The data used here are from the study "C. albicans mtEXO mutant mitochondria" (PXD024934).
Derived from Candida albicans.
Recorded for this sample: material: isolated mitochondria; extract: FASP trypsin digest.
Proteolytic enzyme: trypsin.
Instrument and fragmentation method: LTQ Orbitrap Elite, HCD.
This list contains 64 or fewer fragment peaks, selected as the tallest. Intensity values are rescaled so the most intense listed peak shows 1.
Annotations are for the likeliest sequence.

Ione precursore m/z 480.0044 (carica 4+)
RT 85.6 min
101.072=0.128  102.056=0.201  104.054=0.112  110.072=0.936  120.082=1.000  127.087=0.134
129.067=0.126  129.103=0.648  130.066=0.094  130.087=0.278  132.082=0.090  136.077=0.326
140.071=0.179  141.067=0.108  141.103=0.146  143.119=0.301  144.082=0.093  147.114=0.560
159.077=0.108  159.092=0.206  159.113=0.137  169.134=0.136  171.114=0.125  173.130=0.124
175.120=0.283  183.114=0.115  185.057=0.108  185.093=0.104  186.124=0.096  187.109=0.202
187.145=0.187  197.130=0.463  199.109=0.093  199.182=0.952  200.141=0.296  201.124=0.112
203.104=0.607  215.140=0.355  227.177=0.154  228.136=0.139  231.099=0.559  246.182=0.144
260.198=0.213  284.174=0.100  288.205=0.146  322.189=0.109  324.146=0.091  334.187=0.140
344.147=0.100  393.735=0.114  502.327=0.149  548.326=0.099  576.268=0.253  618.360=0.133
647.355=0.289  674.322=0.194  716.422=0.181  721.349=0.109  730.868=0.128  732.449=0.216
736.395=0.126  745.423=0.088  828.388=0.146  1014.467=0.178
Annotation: 102.056 (Imm-E), 110.072 (Imm-H), 129.103 (y1-H2O), 130.087 (y1-NH3), 147.114 (y1), 159.092 (Imm-W), 199.182 (a2), 227.177 (b2), 284.174 (y2), 334.187 (int. PVH), 576.268 (y9^2+), 674.322 (y11^2+), 730.868 (y12^2+), 828.388 (y7), 1014.467 (y8)
Plausible peptides:
- LITELPVHWEEATNHK | 0.99
Modifications: none
Molecular formula: C87H133N23O26
Explained intensity: 35%
Cleavages seen: 8 of 15
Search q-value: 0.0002
Precursor neutral mass: 1915.988 Da
Order taken from the database: T3-E4, P6-V7, E10-N14